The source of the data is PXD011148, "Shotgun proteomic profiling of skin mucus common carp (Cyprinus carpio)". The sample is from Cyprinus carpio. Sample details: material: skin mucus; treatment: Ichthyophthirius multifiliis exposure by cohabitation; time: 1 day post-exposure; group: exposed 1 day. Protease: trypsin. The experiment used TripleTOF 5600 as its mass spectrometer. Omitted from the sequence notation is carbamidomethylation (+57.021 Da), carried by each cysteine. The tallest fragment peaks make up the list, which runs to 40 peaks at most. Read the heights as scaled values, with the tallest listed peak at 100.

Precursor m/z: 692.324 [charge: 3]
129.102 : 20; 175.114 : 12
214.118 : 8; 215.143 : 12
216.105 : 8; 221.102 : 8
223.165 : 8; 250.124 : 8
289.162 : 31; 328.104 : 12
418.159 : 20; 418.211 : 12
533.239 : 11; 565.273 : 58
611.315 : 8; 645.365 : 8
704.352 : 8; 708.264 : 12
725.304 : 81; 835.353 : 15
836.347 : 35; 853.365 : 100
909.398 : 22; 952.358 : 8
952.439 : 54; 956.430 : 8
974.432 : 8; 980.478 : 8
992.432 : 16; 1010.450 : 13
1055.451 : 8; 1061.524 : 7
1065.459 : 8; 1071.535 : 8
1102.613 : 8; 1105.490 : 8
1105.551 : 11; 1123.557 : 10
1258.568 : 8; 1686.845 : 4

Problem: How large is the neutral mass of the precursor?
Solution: From (m/z − 1.00728) × 3 we get 2073.950 Da.

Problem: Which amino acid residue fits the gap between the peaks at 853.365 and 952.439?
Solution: The distance between the peaks is 99.074, which fits the residue mass of valine (V), 99.068.

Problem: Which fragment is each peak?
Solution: 289.162 y2 +NR, 565.273 y4 +FE, 725.304 y5 +C, 853.365 y6 +Q, 952.439 y7 +V, 909.398 b8, 1010.450 b9 +T, 835.353 y6-H2O, 992.432 b9-H2O

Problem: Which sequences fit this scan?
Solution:
#1 GDLEM[Oxidation]SFLTLVQCFENR	confident, 99%

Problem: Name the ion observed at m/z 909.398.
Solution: The ion observed at m/z 909.398 is b8. It represents the first 8 residues (GDLEMSFL), charge 1+.

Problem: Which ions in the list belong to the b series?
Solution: b8 and b9.

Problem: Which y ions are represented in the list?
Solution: y2, y4, y5, y6 and y7.